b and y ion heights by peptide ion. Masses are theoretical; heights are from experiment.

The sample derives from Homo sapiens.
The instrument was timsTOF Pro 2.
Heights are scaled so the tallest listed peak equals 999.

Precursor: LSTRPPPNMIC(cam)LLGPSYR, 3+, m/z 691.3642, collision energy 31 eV
<pre>
432.2403 -- 380 b_8++
458.2722 -- 431 b_4
497.7606 -- 619 b_9++
522.2671 -- 999 y_4
554.3026 -- 383 b_10++
555.3250 -- 372 b_5
579.2885 -- 693 y_5
634.3179 -- 335 b_11++
690.8600 -- 472 b_12++
692.3726 -- 586 y_6
749.4305 -- 332 b_7
805.4567 -- 413 y_7
807.9102 -- 594 y_14++
863.4734 -- 317 b_8
965.4873 -- 280 y_8
980.0006 -- 406 y_17++
994.5139 -- 262 b_9
1078.5714 -- 258 y_9
1107.5979 -- 442 b_10
1380.7126 -- 258 b_12
</pre>

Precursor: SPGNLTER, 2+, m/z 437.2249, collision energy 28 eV
<pre>
405.2092 -- 522 y_3
469.2405 -- 999 b_5
518.2933 -- 382 y_4
632.3362 -- 544 y_5
689.3577 -- 539 y_6
786.4105 -- 517 y_7
</pre>

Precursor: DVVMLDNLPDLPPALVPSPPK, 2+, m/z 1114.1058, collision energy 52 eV
<pre>
314.1711 -- 613 b_3
445.2115 -- 999 b_4
525.3031 -- 850 y_5
624.3715 -- 809 y_6
787.3655 -- 422 b_7
900.4495 -- 951 b_8
1002.5983 -- 65 y_10
1115.6823 -- 725 y_11
1327.7620 -- 434 y_13
</pre>

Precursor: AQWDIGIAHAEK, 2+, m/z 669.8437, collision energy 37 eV
<pre>
347.1925 -- 97 y_3
484.2514 -- 529 y_4
555.2885 -- 378 y_5
668.3726 -- 582 y_6
725.3940 -- 999 y_7
838.4781 -- 271 y_8
953.5051 -- 340 y_9
1139.5844 -- 252 y_10
</pre>

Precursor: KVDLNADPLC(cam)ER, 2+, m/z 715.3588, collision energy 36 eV
<pre>
464.1922 -- 999 y_3
641.3617 -- 860 b_6
674.3290 -- 835 y_5
756.3887 -- 898 b_7
860.3931 -- 266 y_7
974.4360 -- 278 y_8
1087.5200 -- 721 y_9
1301.6155 -- 405 y_11
</pre>

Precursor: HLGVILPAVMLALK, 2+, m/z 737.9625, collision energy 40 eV
<pre>
251.1503 -- 999 b_2
260.1969 -- 483 y_2
331.2340 -- 709 y_3
407.2401 -- 526 b_4
444.3181 -- 817 y_4
520.3242 -- 736 b_5
575.3585 -- 510 y_5
633.4083 -- 424 b_6
674.4269 -- 166 y_6
745.4641 -- 252 y_7
801.4981 -- 387 b_8
842.5168 -- 650 y_8
900.5665 -- 768 b_9
955.6009 -- 628 y_9
1031.6071 -- 569 b_10
1068.6849 -- 408 y_10
1167.7534 -- 290 y_11
1215.7283 -- 462 b_12
1224.7748 -- 183 y_12
1337.8589 -- 102 y_13
</pre>

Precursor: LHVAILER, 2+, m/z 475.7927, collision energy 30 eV
<pre>
251.1503 -- 94 b_2
304.1616 -- 47 y_2
350.2187 -- 70 b_3
417.2456 -- 84 y_3
421.2558 -- 61 b_4
530.3297 -- 98 y_4
534.3398 -- 41 b_5
601.3668 -- 808 y_5
647.4239 -- 15 b_6
700.4352 -- 999 y_6
837.4941 -- 87 y_7
</pre>

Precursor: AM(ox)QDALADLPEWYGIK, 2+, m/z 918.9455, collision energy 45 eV
<pre>
347.1384 -- 629 b_3
462.1653 -- 538 b_4
480.2816 -- 629 y_4
533.2025 -- 552 b_5
646.2865 -- 971 b_6
666.3610 -- 238 y_5
795.4036 -- 307 y_6
832.3505 -- 517 b_8
892.4564 -- 999 y_7
945.4346 -- 391 b_9
1005.5404 -- 517 y_8
1120.5674 -- 580 y_9
1490.7526 -- 643 y_13
</pre>

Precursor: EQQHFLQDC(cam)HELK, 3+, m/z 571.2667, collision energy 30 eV
<pre>
343.6682 -- 387 y_5++
389.2395 -- 299 y_3
523.2260 -- 261 b_4
526.2984 -- 310 y_4
595.2872 -- 999 y_9++
670.2944 -- 211 b_5
686.3290 -- 108 y_5
783.3437 -- 272 b_12++
783.3784 -- 76 b_6
801.3560 -- 440 y_6
929.4146 -- 223 y_7
1026.4640 -- 111 b_8
1042.4987 -- 117 y_8
1186.4946 -- 199 b_9
1189.5670 -- 158 y_9
</pre>